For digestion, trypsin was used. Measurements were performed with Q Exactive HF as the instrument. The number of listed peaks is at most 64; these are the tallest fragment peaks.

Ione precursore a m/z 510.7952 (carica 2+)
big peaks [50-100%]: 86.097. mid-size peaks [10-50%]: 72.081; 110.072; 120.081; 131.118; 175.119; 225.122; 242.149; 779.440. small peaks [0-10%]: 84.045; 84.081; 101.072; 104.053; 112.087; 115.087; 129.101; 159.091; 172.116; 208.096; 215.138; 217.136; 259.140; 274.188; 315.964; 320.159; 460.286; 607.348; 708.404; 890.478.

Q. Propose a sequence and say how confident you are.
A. LQATFALTR
ID confidence: 99%

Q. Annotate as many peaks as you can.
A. 84.05 -> imm(Q-NH3), 86.10 -> imm(L/I), 101.07 -> imm(Q), 112.09 -> imm(R-NH3), 120.08 -> imm(F), 175.12 -> y1+, 215.14 -> int(LT), 225.12 -> b2-NH3+, 242.15 -> b2+, 259.14 -> y2-NH3+, 320.16 -> int(ATF), 460.29 -> y4+, 607.35 -> y5+, 708.40 -> y6+, 779.44 -> y7+, 890.48 -> y8-NH3+

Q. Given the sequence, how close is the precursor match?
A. Taking 510.7955 as the calculated m/z, the error equals -0.5 ppm.

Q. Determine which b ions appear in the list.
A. b2.

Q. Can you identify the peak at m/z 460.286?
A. m/z 460.286 is assigned as y4+, that is, the last 4 residues (ALTR), charge 1+.